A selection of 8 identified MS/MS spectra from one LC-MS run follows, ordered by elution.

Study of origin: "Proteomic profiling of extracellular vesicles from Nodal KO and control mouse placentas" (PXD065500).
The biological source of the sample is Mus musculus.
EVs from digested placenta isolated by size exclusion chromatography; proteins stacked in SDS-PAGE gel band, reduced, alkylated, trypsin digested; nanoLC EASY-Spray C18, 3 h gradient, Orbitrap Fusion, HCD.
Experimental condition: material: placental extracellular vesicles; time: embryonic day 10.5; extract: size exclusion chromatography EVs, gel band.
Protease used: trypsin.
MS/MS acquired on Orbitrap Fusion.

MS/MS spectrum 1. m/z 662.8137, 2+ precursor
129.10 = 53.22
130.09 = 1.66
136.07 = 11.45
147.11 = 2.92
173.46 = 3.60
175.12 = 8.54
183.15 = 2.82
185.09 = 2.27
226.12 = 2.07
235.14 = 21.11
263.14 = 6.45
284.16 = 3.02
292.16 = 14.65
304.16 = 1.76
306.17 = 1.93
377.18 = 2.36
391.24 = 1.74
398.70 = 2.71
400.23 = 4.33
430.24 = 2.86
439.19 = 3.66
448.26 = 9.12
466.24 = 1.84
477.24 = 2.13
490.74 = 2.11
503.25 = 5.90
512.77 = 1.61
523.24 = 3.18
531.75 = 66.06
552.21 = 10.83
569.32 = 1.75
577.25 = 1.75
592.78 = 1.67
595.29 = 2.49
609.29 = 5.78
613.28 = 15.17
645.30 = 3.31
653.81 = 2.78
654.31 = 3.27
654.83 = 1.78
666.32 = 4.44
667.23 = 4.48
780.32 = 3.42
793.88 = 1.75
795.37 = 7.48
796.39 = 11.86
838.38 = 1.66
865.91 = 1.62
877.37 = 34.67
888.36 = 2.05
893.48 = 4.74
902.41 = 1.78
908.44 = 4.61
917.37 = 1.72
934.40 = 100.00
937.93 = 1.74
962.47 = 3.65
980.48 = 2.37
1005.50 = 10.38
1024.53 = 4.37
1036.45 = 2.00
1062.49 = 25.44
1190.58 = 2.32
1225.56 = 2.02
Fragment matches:
- 175.12: y1 +R
- 304.16: y2 +E
- 552.21: y4 +C[+58.0055]S
- 667.23: y5 +D
- 780.32: y6 +L
- 877.37: y7 +P
- 439.19: y7^2
- 934.40: y8 +G
- 1062.49: y9 +K
- 531.75: y9^2
- 1225.56: y10 +Y
- 613.28: y10^2
- 263.14: b2 +VY
- 391.24: b3 +K
- 448.26: b4 +G
- 523.24: y9-17^2
- 430.24: b4-18
- 235.14: a2
- 653.81: p-18^2
- 292.16: YK internal
- 136.07: Imm-Y
- 654.31: p-18^2+i
Assignment: VYKGPLDC[+58.0055]SER (0.90)
Protein's organism: Mus musculus

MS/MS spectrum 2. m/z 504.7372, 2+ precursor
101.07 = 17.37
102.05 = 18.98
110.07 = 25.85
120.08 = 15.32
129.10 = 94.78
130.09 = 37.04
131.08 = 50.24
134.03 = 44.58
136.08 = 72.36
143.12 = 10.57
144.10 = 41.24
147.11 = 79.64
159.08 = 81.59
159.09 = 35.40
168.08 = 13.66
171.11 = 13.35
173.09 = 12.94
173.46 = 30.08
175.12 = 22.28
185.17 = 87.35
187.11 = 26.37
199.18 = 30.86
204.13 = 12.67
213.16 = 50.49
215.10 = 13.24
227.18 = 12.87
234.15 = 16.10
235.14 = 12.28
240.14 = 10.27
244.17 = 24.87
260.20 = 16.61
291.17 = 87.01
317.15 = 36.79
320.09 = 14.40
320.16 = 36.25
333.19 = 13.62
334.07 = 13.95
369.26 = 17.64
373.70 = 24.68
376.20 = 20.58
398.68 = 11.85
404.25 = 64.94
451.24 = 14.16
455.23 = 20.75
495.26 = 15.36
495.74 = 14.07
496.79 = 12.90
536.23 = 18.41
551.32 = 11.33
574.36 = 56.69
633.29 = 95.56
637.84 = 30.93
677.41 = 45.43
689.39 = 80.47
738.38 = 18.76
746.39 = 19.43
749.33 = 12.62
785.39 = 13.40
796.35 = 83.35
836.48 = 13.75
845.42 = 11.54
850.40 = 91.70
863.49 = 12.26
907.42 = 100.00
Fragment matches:
- 147.11: y1 +K
- 234.15: y2 +S
- 291.17: y3 +G
- 404.25: y4 +I
- 574.36: y6 +GI
- 689.39: y7 +D
- 850.40: y8 +C[+58.0055]
- 907.42: y9 +G
- 159.08: b2 +TG
- 320.09: b3 +C[+58.0055]
- 129.10: y1-18
- 130.09: y1-17
- 131.08: a2
- 334.07: GC[+58.0055]D internal
Assignment: TGC[+58.0055]DGIIGSK (0.90)
Protein's organism: Mus musculus

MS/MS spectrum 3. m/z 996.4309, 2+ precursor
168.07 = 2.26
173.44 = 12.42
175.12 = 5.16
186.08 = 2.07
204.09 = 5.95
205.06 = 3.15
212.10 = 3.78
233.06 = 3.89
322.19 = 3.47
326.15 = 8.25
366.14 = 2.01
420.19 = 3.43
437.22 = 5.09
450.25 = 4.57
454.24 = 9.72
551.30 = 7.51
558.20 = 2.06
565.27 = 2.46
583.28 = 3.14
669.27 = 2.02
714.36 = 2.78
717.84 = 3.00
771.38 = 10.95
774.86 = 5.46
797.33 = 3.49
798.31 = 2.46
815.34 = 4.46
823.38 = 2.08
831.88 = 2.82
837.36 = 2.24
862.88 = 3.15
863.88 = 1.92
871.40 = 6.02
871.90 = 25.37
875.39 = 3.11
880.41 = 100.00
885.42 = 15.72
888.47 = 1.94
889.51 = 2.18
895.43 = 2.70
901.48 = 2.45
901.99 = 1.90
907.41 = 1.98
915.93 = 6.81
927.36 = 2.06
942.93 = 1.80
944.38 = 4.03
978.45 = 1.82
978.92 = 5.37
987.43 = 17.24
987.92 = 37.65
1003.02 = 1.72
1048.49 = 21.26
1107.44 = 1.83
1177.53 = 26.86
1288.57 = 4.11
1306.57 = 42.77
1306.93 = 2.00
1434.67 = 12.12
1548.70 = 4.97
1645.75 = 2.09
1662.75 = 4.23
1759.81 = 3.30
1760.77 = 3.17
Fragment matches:
- 175.12: y1 +R
- 322.19: y2 +F
- 450.25: y4 +GA
- 551.30: y5 +T
- 714.36: y6 +Y
- 771.38: y7 +G
- 885.42: y8 +N
- 1048.49: y9 +Y
- 1177.53: y10 +E
- 1306.57: y11 +E
- 1434.67: y12 +K
- 717.84: y12^2
- 1548.70: y13 +N
- 774.86: y13^2
- 1662.75: y14 +N
- 831.88: y14^2
- 1759.81: y15 +P
- 880.41: y15^2
- 915.93: y16^2 +A
- 233.06: b2 +C[+58.0055]A
- 558.20: b5 +PNN
- 815.34: b7 +KE
- 944.38: b8 +E
- 1107.44: b9 +Y
- 1288.57: y11-18
- 823.38: y14-17^2
- 871.40: y15-18^2
- 871.90: y15-17^2
- 907.41: y16-17^2
- 669.27: b6-17
- 797.33: b7-18
- 798.31: b7-17
- 927.36: b8-17
- 205.06: a2
- 987.43: p-18^2
- 987.92: p-17^2
- 212.10: PN internal
- 326.15: PNN internal
- 454.24: PNNK internal
- 583.28: PNNKE internal
Assignment: C[+58.0055]APNNKEEYNGYTGAFR (0.90)

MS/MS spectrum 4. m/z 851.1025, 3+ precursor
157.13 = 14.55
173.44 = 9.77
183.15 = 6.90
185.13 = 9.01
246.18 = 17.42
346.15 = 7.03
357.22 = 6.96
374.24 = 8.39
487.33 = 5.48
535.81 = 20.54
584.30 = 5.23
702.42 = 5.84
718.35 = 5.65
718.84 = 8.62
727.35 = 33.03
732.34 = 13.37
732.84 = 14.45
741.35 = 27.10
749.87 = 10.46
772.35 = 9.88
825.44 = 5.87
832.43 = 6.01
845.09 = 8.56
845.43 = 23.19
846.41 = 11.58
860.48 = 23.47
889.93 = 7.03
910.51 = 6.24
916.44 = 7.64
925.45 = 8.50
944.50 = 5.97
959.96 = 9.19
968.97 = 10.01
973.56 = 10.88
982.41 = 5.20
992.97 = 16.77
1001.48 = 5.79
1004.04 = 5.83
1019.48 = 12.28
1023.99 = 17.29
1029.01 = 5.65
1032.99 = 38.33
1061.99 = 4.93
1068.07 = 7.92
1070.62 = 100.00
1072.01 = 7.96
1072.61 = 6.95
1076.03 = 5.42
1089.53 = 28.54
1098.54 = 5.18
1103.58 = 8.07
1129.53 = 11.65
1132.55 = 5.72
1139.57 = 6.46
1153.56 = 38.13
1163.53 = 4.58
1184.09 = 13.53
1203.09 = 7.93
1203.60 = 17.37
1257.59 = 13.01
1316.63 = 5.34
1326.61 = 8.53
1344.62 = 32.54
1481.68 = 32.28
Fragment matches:
- 246.18: y2 +VK
- 374.24: y3 +Q
- 487.33: y4 +I
- 702.42: y6 +SQ
- 860.48: y8 +SA
- 973.56: y9 +L
- 1070.62: y10 +P
- 535.81: y10^2
- 910.51: y16^2
- 1068.07: y19^2 +EAD
- 1103.58: y20^2 +A
- 1184.09: y21^2 +C[+58.0055]
- 185.13: b2 +AL
- 346.15: b3 +C[+58.0055]
- 1001.48: b9
- 1129.53: b10 +Q
- 1257.59: b11 +Q
- 1344.62: b12 +S
- 1481.68: b13 +H
- 741.35: b13^2
- 846.41: b15^2 +PL
- 889.93: b16^2 +S
- 925.45: b17^2 +A
- 968.97: b18^2 +S
- 1032.99: b19^2 +Q
- 1089.53: b20^2 +I
- 1153.56: b21^2 +Q
- 1203.09: b22^2 +V
- 357.22: y3-17
- 1326.61: b12-18
- 732.34: b13-18^2
- 916.44: b17-18^2
- 959.96: b18-18^2
- 1023.99: b19-18^2
- 157.13: a2
- 1316.63: a12
- 845.09: p-18^3
- 845.43: p-17^3
- 584.30: PLSASQ internal
- 732.84: b13-18^2+i
- 1203.60: b22^2+i
Assignment: ALC[+58.0055]AEADRLQQSHPLSASQIQVK (0.90)
Protein's organism: Mus musculus

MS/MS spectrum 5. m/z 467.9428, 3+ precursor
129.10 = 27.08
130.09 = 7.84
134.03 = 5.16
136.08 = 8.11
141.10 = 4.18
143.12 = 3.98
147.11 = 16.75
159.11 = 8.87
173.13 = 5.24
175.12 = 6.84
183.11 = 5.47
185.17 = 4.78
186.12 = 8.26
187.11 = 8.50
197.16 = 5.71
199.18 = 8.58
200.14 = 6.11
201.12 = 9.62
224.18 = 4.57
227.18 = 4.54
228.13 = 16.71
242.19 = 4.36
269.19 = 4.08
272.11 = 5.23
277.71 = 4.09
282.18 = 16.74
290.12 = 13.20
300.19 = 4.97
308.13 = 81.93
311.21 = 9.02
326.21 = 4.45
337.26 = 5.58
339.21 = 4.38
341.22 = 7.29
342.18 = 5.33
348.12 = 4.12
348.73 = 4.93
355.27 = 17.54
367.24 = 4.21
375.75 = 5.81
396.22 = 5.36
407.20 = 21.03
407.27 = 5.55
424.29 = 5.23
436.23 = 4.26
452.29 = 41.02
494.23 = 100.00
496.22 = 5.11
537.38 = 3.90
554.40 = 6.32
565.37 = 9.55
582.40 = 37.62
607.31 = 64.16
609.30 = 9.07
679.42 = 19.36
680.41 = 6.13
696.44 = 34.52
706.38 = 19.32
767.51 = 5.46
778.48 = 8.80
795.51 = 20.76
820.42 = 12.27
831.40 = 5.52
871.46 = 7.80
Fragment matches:
- 147.11: y1 +K
- 308.13: y2 +C[+58.0055]
- 407.20: y3 +V
- 494.23: y4 +S
- 607.31: y5 +L
- 706.38: y6 +V
- 820.42: y7 +N
- 242.19: b2 +KL
- 355.27: b3 +I
- 582.40: b5 +NI
- 696.44: b6 +N
- 348.73: b6^2
- 795.51: b7 +V
- 129.10: y1-18
- 130.09: y1-17
- 290.12: y2-18
- 224.18: b2-18
- 337.26: b3-18
- 452.29: b4-17
- 565.37: b5-17
- 679.42: b6-17
- 778.48: b7-17
- 554.40: a5
- 767.51: a7
- 159.11: SV-28 internal
- 173.13: LS-28 internal
- 183.11: LS-18 internal
- 187.11: SV internal
- 199.18: LI-28 internal
- 200.14: IN-28 internal
- 201.12: LS internal
- 227.18: LI internal
- 228.13: IN internal
- 282.18: VLS-18 internal
- 300.19: VLS internal
- 341.22: LIN internal
- 342.18: NIN internal
- 348.12: SVC[+58.0055] internal
Assignment: KLININVLSVC[+58.0055]K (0.90)
Protein's organism: Mus musculus

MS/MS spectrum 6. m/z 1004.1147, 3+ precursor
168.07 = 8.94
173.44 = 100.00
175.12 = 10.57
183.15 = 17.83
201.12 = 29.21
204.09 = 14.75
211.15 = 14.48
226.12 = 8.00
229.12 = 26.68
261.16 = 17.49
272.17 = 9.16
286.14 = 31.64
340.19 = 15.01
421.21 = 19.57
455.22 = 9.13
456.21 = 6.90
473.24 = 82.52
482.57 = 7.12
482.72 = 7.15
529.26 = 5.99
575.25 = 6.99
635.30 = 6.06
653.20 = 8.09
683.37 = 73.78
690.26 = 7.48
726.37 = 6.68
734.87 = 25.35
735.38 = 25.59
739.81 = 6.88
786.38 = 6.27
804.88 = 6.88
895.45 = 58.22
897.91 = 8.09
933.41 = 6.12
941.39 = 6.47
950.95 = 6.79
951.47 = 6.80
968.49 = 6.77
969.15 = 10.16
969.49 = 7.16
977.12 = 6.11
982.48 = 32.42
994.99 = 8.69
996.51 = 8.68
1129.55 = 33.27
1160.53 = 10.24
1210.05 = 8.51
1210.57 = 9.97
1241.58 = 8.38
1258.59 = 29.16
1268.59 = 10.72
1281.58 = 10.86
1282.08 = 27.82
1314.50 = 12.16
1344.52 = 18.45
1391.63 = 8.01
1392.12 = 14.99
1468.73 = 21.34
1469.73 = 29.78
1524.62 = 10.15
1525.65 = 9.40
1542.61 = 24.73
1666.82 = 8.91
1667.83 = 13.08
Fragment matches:
- 261.16: y2 +NK
- 473.24: y4 +PD
- 683.37: y6 +PL
- 895.45: y8 +PD
- 982.48: y9 +S
- 1129.55: y10 +F
- 1258.59: y11 +E
- 1468.73: y13 +PI
- 734.87: y13^2
- 1666.82: y15 +PT
- 1281.58: y23^2
- 1391.63: y25^2 +GY
- 229.12: b2 +VE
- 286.14: b3 +G
- 1344.52: b12
- 1542.61: b14 +PT
- 941.39: b17^2 +PIE
- 455.22: y4-18
- 456.21: y4-17
- 1241.58: y11-17
- 575.25: b6-18
- 1524.62: b14-18
- 201.12: a2
- 183.15: PI-28 internal
- 211.15: PI internal
- 340.19: PIE internal
- 635.30: PDPLPD internal
- 735.38: y13^2+i
- 1282.08: y23^2+i
- 1392.12: y25^2+i
- 1469.73: y13+i
- 1525.65: b14-18+i
- 1667.83: y15+i
Assignment: VEGYGSVC[+58.0055]SC[+58.0055]KDPTPIEFSPDPLPDNK (0.90)
Protein's organism: Mus musculus

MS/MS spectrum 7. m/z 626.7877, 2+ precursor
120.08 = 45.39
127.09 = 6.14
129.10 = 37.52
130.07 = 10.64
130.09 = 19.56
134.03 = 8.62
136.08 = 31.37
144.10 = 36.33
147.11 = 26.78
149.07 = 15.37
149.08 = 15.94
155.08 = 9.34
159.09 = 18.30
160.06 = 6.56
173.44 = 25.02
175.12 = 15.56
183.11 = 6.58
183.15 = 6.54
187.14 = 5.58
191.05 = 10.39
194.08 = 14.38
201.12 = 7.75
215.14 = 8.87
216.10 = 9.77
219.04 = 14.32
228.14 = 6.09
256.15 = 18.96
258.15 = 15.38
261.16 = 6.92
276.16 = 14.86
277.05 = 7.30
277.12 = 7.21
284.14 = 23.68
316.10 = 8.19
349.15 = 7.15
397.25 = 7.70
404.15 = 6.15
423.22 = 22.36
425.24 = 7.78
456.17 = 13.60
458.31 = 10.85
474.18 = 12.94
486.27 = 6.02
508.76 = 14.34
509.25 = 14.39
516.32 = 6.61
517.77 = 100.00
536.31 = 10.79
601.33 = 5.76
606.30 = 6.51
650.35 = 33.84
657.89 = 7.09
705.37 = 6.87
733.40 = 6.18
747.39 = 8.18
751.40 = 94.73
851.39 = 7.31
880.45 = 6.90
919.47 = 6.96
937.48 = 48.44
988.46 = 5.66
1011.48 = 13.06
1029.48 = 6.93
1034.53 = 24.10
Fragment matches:
- 147.11: y1 +K
- 276.16: y2 +E
- 423.22: y3 +F
- 536.31: y4 +L
- 650.35: y5 +N
- 751.40: y6 +T
- 937.48: y7 +W
- 1034.53: y8 +P
- 517.77: y8^2
- 219.04: b2 +C[+58.0055]G
- 316.10: b3 +P
- 129.10: y1-18
- 130.09: y1-17
- 258.15: y2-18
- 919.47: y7-18
- 508.76: y8-18^2
- 509.25: y8-17^2
- 134.03: a1
- 191.05: a2
- 127.09: GP-28 internal
- 155.08: GP internal
- 216.10: TN internal
- 228.14: NL internal
- 256.15: PW-28 internal
- 261.16: LF internal
- 277.12: FE internal
- 284.14: PW internal
- 120.08: Imm-F
- 159.09: Imm-W
Assignment: C[+58.0055]GPWTNLFEK (0.90)
Protein's organism: Mus musculus

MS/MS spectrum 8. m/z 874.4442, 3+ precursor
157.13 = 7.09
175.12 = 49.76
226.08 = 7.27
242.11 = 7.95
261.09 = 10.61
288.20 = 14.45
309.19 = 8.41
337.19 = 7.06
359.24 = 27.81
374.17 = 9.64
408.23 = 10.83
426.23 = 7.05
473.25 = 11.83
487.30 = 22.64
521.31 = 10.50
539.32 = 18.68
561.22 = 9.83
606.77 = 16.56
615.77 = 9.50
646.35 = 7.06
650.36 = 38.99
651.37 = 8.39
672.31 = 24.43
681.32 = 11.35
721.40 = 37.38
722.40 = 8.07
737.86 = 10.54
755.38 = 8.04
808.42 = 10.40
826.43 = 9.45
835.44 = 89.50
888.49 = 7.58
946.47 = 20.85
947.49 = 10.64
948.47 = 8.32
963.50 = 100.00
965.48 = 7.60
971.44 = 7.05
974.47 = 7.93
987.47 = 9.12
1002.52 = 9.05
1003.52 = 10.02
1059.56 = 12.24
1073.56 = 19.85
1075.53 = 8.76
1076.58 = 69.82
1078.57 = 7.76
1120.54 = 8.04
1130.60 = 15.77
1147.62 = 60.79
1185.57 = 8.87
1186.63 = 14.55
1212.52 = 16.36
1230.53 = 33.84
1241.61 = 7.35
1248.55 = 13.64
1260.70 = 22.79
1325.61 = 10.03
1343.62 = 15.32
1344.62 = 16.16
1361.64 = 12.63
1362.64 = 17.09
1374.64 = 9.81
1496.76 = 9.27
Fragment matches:
- 175.12: y1 +R
- 288.20: y2 +I
- 359.24: y3 +A
- 487.30: y4 +Q
- 650.36: y5 +Y
- 721.40: y6 +A
- 835.44: y7 +N
- 963.50: y8 +Q
- 1076.58: y9 +L
- 1147.62: y10 +A
- 1260.70: y11 +L
- 242.11: b3 +GPS
- 426.23: b5 +IA
- 539.32: b6 +L
- 826.43: b9 +DTA
- 1248.55: b13
- 946.47: y8-17
- 1059.56: y9-17
- 1130.60: y10-17
- 722.40: y13-17^2
- 337.19: b4-18
- 408.23: b5-18
- 521.31: b6-18
- 808.42: b9-18
- 1230.53: b13-18
- 1343.62: b14-18
- 651.37: y5+i
- 947.49: y8-17+i
- 1344.62: b14-18+i
Assignment: GPSIALDTAC[+58.0055]SSSLLALQNAYQAIR (0.90)
Protein's organism: Mus musculus